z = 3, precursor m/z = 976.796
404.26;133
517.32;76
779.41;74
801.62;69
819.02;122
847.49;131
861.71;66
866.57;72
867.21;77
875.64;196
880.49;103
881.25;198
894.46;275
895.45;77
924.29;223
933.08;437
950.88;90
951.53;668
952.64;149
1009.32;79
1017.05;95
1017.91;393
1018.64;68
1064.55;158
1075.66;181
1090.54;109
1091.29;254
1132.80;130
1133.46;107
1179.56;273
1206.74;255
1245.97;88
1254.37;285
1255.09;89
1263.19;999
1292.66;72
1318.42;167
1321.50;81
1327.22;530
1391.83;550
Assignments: {"y3": 404.26, "y4": 517.32, "y6": 779.41, "b14^2": 819.02, "b15-18^2": 866.57, "b15^2": 875.64, "y7": 894.46, "y7 iso1": 895.45, "b16^2": 933.08, "y8": 951.53, "y8 iso1": 952.64, "b18^2": 1017.91, "y9": 1064.55, "b19^2": 1075.66, "b20^2": 1133.46, "y10": 1179.56, "b21^2": 1206.74, "b22-18^2": 1254.37, "b22^2": 1263.19, "y11": 1292.66, "b23-18^2": 1318.42, "b11": 1321.50, "b23^2": 1327.22, "b24^2": 1391.83}
Top hit: KDITNDEDYNISDLLDLGDDFIQEK
Match confidence: 0.99
Not ruled out: none
Calculated mass: 2927.3560 Da
Explained intensity: 77%
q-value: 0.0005
Neutral mass: 2927.366 Da

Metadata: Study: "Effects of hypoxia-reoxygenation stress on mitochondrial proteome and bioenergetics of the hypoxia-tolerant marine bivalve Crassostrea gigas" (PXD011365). Sample species: Magallana gigas. Sample details: material: gill mitochondria. The digesting enzyme was trypsin. Spectra were acquired by CID fragmentation. MS2 resolution: low (0.5 m/z tolerance).